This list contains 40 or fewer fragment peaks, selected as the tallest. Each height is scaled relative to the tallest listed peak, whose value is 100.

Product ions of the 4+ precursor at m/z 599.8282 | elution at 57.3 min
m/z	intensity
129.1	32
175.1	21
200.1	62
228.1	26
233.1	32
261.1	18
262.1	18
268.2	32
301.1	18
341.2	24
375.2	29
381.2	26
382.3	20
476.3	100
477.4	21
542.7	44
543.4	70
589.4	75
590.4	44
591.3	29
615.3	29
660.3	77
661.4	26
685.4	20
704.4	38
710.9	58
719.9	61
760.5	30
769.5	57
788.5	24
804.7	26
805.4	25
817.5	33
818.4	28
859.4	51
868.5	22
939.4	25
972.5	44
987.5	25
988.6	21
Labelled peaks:
- y(1), 175.1
- a(2), 233.1
- b(2), 261.1
- y(2), 262.1
- y(3), 375.2
- y(4), 476.3
- y(4) 13C, 477.4
- y(15) 3+, 542.7
- y(5), 589.4
- b(5), 615.3
- y(6), 660.3
- y(6) 13C, 661.4
- b(13)-H2O 2+, 710.9
- b(13) 2+, 719.9
- b(14)-H2O 2+, 760.5
- b(14) 2+, 769.5
- y(7), 788.5
- y(8), 859.4
Sequence: LFKEPGVQHTAETVAQALTISR
Reliability: firm
Calculated mass: 2395.2860 Da | Matched intensity: 53% | Bonds covered: 12 of 21 | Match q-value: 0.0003 | Stretches of unproven order: L1-F2, K3-P5, G6-V7, Q8-T13

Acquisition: Digestion was done with trypsin. Instrument: Orbitrap Fusion, HCD. MS2 resolution: low (0.5 m/z tolerance).